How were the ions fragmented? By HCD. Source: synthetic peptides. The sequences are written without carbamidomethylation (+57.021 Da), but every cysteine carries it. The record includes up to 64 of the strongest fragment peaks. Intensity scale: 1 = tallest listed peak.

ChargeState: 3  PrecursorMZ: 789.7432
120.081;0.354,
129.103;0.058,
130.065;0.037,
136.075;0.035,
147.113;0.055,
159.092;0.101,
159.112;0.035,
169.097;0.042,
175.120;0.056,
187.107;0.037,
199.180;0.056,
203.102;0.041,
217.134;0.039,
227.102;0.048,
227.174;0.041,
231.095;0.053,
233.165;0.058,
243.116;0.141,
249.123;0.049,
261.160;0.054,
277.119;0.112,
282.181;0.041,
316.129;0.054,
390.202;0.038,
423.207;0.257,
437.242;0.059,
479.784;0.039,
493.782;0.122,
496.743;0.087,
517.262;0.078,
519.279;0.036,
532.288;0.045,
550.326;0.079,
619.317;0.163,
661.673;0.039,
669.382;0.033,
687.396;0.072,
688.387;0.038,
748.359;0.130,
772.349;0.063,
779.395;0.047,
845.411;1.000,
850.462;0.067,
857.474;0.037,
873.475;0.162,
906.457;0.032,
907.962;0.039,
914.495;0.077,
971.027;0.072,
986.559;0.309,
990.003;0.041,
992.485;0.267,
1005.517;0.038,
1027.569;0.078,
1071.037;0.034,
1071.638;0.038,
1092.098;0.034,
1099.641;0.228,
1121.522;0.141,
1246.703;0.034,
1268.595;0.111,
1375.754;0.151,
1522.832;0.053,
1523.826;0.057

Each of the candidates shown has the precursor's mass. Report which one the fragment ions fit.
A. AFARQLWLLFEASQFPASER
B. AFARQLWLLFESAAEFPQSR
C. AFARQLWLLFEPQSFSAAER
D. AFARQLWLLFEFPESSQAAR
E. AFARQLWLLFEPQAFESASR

The answer is D, AFARQLWLLFEFPESSQAAR. Matched fragment ions of the b and y series: 15 for A, 15 for B, 15 for C, 21 for D and 15 for E.

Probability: 0.90
Labelled peaks: y8 (845.41), imm. F (120.08), b8 (986.56), y9 (992.49), y8 2+ (423.21), b9 (1099.64), y6 (619.32), b7 (873.48), b11 (1375.75), y10 (1121.52), y7 (748.36), b8 2+ (493.78), internal FE (277.12), y11 (1268.60), imm. W (159.09), y9 2+ (496.74), b9 2+ (550.33), b6 (687.40), b7 2+ (437.24), internal LF-CO (233.17), b12 iso1 (1523.83), internal LL-CO (199.18), y1 (175.12), internal LF (261.16), b12 (1522.83), internal FE-CO (249.12), internal PE (227.10), y5 (532.29), internal LL (227.17), internal LFE (390.20), b11 2+ (688.39), b10 (1246.70), b6-H2O (669.38)